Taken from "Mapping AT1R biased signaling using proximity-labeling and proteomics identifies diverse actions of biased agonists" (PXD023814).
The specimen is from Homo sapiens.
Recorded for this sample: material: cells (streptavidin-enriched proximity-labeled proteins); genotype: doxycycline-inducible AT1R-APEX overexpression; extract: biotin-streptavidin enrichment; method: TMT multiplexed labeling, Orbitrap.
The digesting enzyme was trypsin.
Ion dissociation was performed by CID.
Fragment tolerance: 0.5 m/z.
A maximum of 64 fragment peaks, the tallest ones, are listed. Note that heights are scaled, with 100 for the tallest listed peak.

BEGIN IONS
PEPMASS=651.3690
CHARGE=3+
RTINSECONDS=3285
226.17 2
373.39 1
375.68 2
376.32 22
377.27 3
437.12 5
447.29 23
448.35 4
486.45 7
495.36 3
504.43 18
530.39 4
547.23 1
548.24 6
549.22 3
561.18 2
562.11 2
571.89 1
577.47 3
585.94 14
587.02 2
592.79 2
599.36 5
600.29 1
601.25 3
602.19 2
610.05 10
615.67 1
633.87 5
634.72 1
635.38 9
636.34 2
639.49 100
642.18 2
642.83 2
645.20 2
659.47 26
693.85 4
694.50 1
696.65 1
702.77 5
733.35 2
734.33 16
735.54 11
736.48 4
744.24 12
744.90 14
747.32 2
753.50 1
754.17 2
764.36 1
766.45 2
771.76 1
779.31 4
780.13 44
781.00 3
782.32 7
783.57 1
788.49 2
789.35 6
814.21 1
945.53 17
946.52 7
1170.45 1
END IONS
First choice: (+229.16)-LDYLPNPQFSTAK(+229.16), 0.99
Mods: a TMT 6/10/11-plex tag on the N-terminus and a TMT 6/10/11-plex tag on K13; Molecular formula: C85[13C]8H144N18[15N]2O25; Calculated monoisotopic mass: 1951.0821 Da; Explained intensity: 55%; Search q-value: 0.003; Measured neutral mass: 1951.085 Da
Fragment matches: 376.32 y1 | 377.27 y1 13C | 447.29 y2 | 448.35 y2 13C | 495.36 y7-H2O++ | 504.43 y7++ | 530.39 y3-H2O | 548.24 y3 | 549.22 y3 13C | 585.94 b8++ | 610.05 y9++ | 635.38 y4 | 636.34 y4 13C | 659.47 b9++ | 693.85 b10-H2O++ | 702.77 b10++ | 734.33 b4 | 744.24 b11-H2O++ | 780.13 b12-H2O++ | 782.32 y5 | 945.53 b6 | 946.52 b6 13C